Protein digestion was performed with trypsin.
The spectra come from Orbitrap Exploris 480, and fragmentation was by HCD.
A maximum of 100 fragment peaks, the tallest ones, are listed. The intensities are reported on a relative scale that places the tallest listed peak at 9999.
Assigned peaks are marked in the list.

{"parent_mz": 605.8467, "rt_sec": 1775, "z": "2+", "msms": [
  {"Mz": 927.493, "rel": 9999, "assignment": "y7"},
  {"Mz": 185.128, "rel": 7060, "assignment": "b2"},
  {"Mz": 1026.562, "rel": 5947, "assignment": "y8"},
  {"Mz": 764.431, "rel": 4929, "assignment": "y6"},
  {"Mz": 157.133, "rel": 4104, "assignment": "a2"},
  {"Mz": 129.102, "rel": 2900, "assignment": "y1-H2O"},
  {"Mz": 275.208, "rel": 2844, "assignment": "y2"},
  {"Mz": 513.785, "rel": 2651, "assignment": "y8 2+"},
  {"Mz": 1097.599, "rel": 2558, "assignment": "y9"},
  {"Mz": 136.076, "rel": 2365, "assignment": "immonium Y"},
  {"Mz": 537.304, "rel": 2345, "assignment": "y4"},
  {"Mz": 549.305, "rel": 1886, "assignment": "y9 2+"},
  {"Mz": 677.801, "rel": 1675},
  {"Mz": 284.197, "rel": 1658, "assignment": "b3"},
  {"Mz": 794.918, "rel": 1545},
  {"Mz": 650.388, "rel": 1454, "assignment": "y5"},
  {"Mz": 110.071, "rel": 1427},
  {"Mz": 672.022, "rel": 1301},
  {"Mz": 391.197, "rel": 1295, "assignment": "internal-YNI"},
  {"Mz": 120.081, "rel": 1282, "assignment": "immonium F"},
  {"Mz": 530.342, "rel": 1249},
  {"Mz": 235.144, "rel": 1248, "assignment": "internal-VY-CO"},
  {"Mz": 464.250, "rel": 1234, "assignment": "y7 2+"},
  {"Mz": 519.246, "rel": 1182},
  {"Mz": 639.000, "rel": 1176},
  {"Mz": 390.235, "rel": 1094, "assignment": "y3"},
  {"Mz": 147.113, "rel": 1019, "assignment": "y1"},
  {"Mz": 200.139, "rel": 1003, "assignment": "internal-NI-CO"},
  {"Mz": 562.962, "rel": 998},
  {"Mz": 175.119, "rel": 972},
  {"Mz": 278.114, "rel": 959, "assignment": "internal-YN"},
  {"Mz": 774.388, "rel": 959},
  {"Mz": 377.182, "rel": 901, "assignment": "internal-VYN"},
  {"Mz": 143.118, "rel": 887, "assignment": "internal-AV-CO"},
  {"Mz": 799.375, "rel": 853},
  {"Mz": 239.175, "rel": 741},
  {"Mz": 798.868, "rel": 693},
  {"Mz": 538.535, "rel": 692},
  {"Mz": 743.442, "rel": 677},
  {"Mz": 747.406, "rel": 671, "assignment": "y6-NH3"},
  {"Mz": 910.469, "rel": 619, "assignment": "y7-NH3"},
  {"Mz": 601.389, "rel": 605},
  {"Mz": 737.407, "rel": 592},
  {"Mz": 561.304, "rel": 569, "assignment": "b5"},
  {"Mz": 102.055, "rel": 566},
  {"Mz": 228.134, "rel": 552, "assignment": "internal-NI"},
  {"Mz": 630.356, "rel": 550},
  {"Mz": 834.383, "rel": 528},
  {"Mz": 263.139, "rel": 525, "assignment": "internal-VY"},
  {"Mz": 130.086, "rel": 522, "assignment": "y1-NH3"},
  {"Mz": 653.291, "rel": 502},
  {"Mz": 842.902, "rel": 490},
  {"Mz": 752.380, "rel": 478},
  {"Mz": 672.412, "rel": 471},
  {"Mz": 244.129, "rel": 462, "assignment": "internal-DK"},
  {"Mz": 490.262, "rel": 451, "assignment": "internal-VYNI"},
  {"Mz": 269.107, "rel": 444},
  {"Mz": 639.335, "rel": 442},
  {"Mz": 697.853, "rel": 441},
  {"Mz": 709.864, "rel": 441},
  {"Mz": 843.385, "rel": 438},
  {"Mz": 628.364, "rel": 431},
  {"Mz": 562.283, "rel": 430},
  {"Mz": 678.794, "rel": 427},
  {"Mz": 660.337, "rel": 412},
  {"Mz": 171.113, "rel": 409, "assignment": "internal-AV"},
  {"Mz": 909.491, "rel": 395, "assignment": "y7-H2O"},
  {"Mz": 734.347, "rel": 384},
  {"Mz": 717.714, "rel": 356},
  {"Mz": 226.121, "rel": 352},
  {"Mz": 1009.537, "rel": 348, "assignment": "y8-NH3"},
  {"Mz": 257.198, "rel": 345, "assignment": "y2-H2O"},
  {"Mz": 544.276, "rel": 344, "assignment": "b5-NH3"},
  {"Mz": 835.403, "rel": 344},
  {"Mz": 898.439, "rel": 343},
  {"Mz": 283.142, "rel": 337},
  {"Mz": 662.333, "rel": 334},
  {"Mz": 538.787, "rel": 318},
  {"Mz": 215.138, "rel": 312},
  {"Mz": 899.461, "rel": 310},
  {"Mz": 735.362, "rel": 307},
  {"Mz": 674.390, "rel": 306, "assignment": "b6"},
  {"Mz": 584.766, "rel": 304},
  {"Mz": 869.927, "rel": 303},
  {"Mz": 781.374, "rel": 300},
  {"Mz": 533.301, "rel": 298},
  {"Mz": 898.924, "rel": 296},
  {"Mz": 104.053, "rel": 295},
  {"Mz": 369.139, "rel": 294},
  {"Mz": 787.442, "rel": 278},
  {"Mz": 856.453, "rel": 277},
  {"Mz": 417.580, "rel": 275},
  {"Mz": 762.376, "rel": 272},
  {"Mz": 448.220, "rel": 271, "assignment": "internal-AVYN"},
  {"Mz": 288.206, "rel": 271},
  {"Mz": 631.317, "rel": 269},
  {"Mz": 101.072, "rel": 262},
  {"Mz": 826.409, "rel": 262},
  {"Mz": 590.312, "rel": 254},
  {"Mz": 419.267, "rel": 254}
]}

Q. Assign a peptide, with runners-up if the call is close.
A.
1) LAVYNIFDKK, 99%

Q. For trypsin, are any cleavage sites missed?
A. 1 missed: after K9.

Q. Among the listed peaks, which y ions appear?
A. y1, y2, y3, y4, y5, y6, y7, y8 and y9.

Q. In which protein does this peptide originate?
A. TonB-dependent receptor (Amuc_0336, B2UMW9), residues 704 to 713.